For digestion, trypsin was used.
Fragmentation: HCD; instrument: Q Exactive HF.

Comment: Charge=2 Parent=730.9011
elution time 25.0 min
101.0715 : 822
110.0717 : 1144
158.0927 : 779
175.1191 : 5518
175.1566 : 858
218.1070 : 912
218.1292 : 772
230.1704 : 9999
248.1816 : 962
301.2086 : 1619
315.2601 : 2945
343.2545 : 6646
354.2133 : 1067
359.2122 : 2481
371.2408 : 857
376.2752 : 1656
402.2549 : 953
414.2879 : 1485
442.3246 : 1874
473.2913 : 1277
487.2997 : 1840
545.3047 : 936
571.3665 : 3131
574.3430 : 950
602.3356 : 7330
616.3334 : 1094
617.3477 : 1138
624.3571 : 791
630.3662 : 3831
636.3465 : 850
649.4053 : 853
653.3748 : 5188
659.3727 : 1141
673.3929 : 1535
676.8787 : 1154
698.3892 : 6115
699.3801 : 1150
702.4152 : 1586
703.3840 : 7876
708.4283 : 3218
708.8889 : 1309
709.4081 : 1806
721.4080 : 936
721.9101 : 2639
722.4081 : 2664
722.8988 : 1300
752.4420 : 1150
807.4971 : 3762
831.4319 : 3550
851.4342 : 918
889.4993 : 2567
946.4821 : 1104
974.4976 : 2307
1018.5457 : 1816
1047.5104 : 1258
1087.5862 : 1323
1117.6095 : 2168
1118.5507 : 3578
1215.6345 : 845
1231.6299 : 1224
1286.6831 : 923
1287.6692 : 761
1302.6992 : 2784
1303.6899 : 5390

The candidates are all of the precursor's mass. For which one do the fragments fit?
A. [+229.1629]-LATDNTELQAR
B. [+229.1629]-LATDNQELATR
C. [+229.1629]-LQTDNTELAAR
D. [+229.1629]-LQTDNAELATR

Select A ([+229.1629]-LATDNTELQAR).

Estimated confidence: 99%
Fragment ions: [(230.1704, "intact tag"), (343.2545, "b1"), (175.1191, "y1"), (630.3662, "b4"), (1118.5507, "y10"), (831.4319, "y7"), (315.2601, "a1"), (974.4976, "b7"), (487.2997, "y4"), (414.2879, "b2"), (1087.5862, "b8"), (1047.5104, "y9"), (699.3801, "y6-H2O"), (616.3334, "y5"), (1286.6831, "b10"), (1215.6345, "b9"), (101.0715, "immonium Q"), (158.0927, "y1-NH3")]
Likely co-fragmented peptide: [+229.1629]-LVEHVPGQPVR, 2+, precursor 730.44. Ions: y3 371.2408, b2 442.3246, b3 571.3665, y6 653.3748, b4 708.4283, y7 752.4420, b5 807.4971, y8 889.4993, y9 1018.5457, y10 1117.6095